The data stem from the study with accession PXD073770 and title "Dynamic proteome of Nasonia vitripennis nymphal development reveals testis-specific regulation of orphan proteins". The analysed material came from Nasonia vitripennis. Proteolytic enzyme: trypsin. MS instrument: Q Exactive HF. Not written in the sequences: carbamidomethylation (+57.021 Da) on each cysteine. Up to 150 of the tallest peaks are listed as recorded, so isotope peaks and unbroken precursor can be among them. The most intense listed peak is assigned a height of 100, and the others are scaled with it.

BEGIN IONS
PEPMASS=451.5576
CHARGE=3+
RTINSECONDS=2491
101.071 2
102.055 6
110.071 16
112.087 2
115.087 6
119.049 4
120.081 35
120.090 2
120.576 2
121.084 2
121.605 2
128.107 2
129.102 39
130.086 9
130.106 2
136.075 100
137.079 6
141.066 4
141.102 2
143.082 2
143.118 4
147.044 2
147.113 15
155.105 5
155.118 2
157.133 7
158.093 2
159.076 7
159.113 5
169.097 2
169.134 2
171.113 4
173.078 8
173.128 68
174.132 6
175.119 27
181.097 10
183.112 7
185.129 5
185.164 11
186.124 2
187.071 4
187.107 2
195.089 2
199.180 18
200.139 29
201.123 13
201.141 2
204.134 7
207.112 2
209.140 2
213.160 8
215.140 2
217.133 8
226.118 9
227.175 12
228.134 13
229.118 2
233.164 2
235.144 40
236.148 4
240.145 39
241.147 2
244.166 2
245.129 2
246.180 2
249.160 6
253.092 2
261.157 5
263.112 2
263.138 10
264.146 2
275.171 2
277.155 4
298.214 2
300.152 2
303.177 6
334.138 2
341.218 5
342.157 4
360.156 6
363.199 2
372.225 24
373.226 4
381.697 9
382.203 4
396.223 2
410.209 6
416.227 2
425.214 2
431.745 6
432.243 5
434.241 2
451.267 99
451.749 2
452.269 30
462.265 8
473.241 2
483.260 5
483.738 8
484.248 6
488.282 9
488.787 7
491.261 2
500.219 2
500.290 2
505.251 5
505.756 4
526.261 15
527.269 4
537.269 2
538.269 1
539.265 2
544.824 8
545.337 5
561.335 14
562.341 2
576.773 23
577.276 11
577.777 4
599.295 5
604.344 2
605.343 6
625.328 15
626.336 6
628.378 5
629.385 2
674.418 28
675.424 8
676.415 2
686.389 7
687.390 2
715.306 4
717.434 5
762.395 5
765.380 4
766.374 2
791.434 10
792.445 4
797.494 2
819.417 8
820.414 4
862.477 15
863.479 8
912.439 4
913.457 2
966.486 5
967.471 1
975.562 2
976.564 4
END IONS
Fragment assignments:
175.119 → y1 +R
425.214 → y3 +SY
526.261 → y4 +T
625.328 → y5 +V
762.395 → y6 +H
381.697 → y6^2+
819.417 → y7 +G
410.209 → y7^2+
966.486 → y8 +F
483.738 → y8^2+
576.773 → y10^2+ +GE
201.123 → b2 +SL
158.093 → y1-NH3
539.265 → y9-H2O^2+
183.112 → b2-H2O
173.128 → a2
334.138 → GEF internal
342.157 → FGH internal
102.055 → E immonium
110.071 → H immonium
112.087 → R-NH3 immonium
120.081 → F immonium
136.075 → Y immonium
121.084 → F immonium 13C
137.079 → Y immonium 13C
174.132 → a2 13C
527.269 → y4 13C
577.276 → y10^2+ 13C
577.777 → y10^2+ 13C2
626.336 → y5 13C
820.414 → y7 13C
Best match: SLGEFGHVTSYR
P(correct): 99%
Modifications: none
Monoisotopic mass: 1351.6521 Da
Mass error: -0.8 ppm
Source protein: Venom dipeptidyl peptidase 4 (100114441, A0A7M7IVT0)
Residues: 384-395
Precursor neutral mass: 1351.651 Da
Residues whose order the peaks leave open: S1-L2, G3-E4, S10-Y11
Another precursor seems to contribute: YVLLAYKQPAGK/3 at m/z 450.93, with y1 147.113, y2 204.134, b2 263.138, y3 275.171, y4 372.225, y6 628.378, y8 862.477, y9 975.562